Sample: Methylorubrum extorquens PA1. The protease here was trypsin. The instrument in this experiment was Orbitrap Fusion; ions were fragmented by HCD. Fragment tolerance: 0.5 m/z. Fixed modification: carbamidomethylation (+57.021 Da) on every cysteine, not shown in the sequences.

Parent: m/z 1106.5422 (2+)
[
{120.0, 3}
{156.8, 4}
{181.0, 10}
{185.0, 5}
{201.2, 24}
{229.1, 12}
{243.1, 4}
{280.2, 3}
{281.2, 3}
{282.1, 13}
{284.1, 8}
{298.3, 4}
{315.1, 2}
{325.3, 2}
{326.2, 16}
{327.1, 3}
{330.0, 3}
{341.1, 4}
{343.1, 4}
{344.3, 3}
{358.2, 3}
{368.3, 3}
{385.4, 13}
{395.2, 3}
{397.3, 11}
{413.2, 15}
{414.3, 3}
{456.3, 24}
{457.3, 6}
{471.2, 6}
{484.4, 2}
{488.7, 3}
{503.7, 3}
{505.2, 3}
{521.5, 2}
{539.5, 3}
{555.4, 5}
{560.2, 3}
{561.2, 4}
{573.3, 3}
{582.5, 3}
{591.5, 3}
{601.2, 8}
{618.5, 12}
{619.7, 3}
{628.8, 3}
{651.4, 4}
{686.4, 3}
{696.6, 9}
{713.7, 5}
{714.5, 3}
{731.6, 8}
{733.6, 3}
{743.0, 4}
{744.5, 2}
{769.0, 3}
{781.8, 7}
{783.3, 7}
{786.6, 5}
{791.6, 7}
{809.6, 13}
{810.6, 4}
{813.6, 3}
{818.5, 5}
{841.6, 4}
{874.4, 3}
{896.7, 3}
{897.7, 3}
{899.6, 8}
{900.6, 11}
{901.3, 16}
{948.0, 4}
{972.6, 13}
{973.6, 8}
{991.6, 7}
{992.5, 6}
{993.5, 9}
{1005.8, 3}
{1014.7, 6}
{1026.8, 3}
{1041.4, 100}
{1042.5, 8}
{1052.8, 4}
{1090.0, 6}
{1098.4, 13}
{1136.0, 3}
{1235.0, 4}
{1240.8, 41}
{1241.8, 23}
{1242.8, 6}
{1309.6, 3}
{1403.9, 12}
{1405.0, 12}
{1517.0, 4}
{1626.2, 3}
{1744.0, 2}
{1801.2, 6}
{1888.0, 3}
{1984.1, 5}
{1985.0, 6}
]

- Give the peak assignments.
  y18 2+ (1041.4), y11 (1240.8), y4 (456.3), a2 (201.2), y11 M+1 (1241.8), b3 (326.2), b4 (413.2), b7 (809.6), y3 (385.4), b8 (972.6), y12 M+1 (1405.0), b2 (229.1), y12 (1403.9), y15 2+ (900.6), b6 (696.6), y8 (899.6), b8 M+1 (973.6), b7-H2O (791.6), y9 (1014.7), y4 M+1 (457.3), y17 M+1 (1985.0), y17 (1984.1), a3 (298.3), y13 (1517.0), b7 M+1 (810.6), b4 M+1 (414.3), b4-H2O (395.2), y3-NH3 (368.3)

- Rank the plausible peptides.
  MPPSPWLYPEDQISDAPLR, confident

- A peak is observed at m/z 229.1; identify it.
  Peak m/z 229.1 -> b2: the first 2 residues (MP), charge 1+.